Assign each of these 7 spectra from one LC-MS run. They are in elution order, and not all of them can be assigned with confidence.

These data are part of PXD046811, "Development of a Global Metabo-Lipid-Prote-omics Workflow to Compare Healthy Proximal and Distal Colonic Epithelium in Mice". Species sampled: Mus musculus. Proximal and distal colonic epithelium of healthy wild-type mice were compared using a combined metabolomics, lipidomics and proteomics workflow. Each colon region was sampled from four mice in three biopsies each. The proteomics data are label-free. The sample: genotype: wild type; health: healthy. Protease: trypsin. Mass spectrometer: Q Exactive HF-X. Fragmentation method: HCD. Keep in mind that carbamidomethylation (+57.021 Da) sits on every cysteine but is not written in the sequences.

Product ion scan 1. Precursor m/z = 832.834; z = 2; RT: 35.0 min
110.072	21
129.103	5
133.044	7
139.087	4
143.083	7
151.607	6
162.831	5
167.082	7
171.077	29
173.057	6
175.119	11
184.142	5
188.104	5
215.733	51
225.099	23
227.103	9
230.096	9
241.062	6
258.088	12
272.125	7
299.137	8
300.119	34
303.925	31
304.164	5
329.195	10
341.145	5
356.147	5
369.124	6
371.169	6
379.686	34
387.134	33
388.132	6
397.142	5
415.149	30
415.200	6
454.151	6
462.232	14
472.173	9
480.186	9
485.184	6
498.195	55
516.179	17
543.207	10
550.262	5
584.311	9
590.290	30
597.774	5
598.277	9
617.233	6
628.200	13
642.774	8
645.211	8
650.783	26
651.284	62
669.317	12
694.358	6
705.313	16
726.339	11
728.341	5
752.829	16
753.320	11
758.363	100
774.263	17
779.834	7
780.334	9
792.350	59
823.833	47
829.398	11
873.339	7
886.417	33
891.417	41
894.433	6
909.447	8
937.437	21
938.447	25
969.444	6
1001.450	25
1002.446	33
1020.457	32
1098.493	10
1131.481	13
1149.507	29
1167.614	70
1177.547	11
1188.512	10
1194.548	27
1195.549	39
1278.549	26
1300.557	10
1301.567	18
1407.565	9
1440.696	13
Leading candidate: CPEEEEVSDQGTER
Estimated confidence: very likely, 90%
Share of listed intensity explained: 31%
Protein's organism: Mus musculus
Annotated peaks: 133.04: a1, 175.12: y1, 230.10: a2, 258.09: b2, 304.16: y2, 356.15: PEE internal, 369.12: b3-H2O, 387.13: b3, 462.23: y4, 516.18: b4, 590.29: y5, 645.21: b5, 705.31: y6, 752.83: y13(2+), 774.26: b6, 792.35: y7, 823.83: precursor-H2O(2+), 873.34: b7, 891.42: y8, 1002.45: y9-H2O, 1020.46: y9, 1131.48: y10-H2O, 1149.51: y10, 1278.55: y11, 1407.57: y12

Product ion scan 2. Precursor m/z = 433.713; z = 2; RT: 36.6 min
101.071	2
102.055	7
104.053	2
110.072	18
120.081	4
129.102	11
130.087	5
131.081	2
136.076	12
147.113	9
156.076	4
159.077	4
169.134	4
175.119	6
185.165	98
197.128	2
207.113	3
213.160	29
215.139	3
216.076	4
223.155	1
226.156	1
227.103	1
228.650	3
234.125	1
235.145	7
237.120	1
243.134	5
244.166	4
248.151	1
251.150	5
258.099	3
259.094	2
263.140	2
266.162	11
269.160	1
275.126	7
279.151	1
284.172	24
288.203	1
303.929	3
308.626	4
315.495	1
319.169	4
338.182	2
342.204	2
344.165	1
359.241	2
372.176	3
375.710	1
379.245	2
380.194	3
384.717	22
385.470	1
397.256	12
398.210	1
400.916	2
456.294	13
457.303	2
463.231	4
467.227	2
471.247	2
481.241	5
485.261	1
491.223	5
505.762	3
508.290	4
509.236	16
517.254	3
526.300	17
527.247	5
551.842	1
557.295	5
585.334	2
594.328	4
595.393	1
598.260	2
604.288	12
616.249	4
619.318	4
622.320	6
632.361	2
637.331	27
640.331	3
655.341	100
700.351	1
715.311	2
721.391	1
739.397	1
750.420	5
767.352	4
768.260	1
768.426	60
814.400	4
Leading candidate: VYSPNMR
Estimated confidence: very likely, 90%
Share of listed intensity explained: 7%
Protein's organism: Mus musculus
Annotated peaks: 104.05: imm(M), 136.08: imm(Y), 175.12: y1, 235.15: a2, 263.14: b2, 517.25: y4, 604.29: y5, 767.35: y6
Likely also present: VLEELHK, 2+, precursor 434.25. Ions: 147.11: y1, 213.16: b2, 284.17: y2, 342.20: b3, 397.26: y3, 471.25: b4, 526.30: y4, 655.34: y5, 721.39: b6, 768.43: y6

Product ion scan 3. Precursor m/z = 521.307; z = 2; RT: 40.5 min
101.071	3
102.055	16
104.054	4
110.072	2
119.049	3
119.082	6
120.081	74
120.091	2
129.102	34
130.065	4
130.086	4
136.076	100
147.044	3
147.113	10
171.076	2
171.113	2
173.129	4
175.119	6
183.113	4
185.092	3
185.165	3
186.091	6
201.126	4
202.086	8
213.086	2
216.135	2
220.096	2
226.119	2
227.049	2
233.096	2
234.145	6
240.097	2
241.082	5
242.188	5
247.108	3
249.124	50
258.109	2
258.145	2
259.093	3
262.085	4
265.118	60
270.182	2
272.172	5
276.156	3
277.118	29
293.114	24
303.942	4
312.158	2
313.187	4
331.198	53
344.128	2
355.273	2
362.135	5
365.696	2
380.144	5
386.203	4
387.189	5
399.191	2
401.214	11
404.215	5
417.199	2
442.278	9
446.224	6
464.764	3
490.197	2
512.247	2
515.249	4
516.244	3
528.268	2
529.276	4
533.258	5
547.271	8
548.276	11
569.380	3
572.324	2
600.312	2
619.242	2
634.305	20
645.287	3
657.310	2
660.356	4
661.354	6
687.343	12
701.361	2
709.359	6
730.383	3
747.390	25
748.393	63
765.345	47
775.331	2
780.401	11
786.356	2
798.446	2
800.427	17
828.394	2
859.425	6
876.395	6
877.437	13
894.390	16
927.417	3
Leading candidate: IKISAPQER
Estimated confidence: very likely, 90%
Share of listed intensity explained: 7%
Protein's organism: Mus musculus
Annotated peaks: 101.07: imm(Q), 102.06: imm(E), 175.12: y1, 242.19: b2, 355.27: b3, 464.76: y8(2+), 512.25: y4-NH3, 529.28: y4, 600.31: y5, 687.34: y6, 800.43: y7
Likely also present: YESLTDPSK, 2+, precursor 520.25. Ions: 147.11: y1, 234.15: y2, 293.11: b2, 331.20: y3, 380.14: b3, 446.22: y4, 547.27: y5, 660.36: y6, 747.39: y7

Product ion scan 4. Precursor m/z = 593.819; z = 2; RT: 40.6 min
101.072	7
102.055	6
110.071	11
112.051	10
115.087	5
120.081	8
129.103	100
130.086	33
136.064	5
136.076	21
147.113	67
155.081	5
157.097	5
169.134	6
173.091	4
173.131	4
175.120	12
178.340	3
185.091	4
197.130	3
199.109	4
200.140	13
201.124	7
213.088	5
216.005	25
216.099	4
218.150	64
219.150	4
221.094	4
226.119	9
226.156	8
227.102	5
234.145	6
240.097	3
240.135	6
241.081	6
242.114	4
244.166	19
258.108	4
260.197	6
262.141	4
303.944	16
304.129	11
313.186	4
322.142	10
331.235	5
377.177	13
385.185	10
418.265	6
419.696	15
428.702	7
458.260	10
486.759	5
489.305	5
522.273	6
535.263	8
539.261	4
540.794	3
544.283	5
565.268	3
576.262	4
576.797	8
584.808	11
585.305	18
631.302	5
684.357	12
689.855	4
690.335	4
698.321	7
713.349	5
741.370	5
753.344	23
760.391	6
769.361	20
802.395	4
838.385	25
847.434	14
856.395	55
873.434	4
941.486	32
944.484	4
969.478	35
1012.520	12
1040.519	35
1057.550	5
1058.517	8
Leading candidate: RNTYYASIAK
Estimated confidence: very likely, 90%
Share of listed intensity explained: 62%
Protein's organism: Mus musculus
Annotated peaks: 129.10: y1-H2O, 130.09: y1-NH3, 136.08: imm(Y), 147.11: y1, 200.14: y2-H2O, 201.12: y2-NH3, 216.10: NT internal, 218.15: y2, 304.13: YAS-H2O internal, 322.14: YAS internal, 331.24: y3, 385.19: b6(2+), 418.27: y4, 419.70: b7-H2O(2+), 428.70: b7(2+), 489.31: y5, 535.26: b4, 584.81: precursor-H2O(2+), 585.31: precursor-NH3(2+), 698.32: b5, 741.37: a6, 769.36: b6, 838.39: b7-H2O, 856.40: b7, 941.49: a8, 969.48: b8, 1012.52: y9-H2O, 1040.52: b9

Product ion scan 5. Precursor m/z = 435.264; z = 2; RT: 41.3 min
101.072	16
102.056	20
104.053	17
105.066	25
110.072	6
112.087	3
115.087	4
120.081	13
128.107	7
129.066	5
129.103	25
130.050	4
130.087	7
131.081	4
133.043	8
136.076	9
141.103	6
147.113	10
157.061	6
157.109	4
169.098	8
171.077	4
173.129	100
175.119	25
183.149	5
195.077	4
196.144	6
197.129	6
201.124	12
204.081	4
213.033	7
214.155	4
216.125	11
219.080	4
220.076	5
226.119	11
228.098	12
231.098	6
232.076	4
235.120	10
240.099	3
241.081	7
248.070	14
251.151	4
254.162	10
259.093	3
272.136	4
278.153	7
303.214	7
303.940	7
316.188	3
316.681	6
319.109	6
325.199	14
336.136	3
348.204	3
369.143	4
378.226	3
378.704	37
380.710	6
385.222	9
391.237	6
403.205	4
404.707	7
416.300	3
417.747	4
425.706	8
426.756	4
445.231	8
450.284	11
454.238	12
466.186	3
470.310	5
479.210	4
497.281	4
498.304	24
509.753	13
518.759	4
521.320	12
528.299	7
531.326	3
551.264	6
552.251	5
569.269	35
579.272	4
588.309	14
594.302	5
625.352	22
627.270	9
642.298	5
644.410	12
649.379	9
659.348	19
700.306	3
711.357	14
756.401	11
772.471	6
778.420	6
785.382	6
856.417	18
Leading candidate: QLPDLRK
Estimated confidence: toss-up, 60%
Annotated peaks: 101.07: a1, 112.09: imm(R-NH3), 129.10: y1-H2O, 130.09: y1-NH3, 147.11: y1, 214.16: a2, 303.21: y2, 416.30: y3, 426.76: precursor-NH3(2+), 531.33: y4
Likely also present: RPAEDMEEEQAFKR, 4+, precursor 434.71. Ions: 175.12: y1, 254.16: b2, 325.20: b3, 450.28: y3, 521.32: y4, 569.27: b5, 649.38: y5, 700.31: b6, 778.42: y6

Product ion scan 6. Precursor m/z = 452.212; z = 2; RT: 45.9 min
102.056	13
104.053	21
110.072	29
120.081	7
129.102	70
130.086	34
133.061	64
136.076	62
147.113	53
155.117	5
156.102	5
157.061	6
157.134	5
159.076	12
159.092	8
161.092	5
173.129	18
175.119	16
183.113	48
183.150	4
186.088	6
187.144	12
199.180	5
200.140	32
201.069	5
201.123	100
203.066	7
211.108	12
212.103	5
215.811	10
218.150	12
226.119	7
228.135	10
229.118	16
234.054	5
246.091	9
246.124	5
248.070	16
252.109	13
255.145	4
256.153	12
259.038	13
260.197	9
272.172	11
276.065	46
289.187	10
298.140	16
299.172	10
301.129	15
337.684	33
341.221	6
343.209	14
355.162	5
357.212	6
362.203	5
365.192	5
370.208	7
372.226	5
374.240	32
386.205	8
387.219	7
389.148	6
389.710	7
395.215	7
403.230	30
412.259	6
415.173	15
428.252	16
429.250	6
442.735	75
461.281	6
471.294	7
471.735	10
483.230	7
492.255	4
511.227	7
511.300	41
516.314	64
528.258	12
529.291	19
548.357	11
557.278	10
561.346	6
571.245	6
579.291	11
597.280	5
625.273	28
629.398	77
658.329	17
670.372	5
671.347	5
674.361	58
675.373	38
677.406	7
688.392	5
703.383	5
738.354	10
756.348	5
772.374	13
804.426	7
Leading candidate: MNEWAPR
Estimated confidence: very likely, 90%
Share of listed intensity explained: 8%
Protein's organism: Mus musculus
Annotated peaks: 102.06: imm(E), 104.05: imm(M), 159.09: imm(W), 175.12: y1, 246.09: b2, 255.15: y2-NH3, 272.17: y2, 343.21: y3, 529.29: y4, 658.33: y5, 772.37: y6

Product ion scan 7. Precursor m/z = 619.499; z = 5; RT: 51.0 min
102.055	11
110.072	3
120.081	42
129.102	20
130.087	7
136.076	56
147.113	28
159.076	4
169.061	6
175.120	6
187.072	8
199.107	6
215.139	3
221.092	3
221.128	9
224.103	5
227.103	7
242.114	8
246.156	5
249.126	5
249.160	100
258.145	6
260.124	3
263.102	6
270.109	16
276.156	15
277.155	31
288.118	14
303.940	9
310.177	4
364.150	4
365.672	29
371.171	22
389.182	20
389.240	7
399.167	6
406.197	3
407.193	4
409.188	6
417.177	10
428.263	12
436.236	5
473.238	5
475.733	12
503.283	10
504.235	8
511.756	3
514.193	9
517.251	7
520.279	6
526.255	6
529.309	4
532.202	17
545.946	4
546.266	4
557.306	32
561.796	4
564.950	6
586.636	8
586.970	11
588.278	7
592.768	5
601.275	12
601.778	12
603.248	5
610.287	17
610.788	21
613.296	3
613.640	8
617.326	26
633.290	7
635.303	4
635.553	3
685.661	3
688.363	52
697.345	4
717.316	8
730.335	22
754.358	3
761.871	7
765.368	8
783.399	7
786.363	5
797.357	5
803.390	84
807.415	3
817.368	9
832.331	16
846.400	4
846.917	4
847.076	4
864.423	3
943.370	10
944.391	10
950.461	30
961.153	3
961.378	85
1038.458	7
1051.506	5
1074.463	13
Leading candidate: RASLEPEQEAGHQTEGKVDTLSPEEEAR
Estimated confidence: very likely, 90%
Share of listed intensity explained: 14%
Protein's organism: Mus musculus
Annotated peaks: 102.06: imm(E), 110.07: imm(H), 175.12: y1, 246.16: y2, 365.67: y6(2+), 409.19: y7(2+), 428.26: b4, 504.24: y4, 511.76: b9-H2O(2+), 529.31: a5, 557.31: b5, 588.28: y27(5+), 633.29: y5, 730.34: y6, 783.40: b7, 817.37: y7, 846.40: y23(3+)
Likely also present: EGTFDANNLEK, 2+, precursor 619.29. Ions: 147.11: y1, 187.07: b2, 276.16: y2, 288.12: b3, 389.24: y3, 503.28: y4, 617.33: y5, 688.36: y6, 803.39: y7, 950.46: y8, 1051.51: y9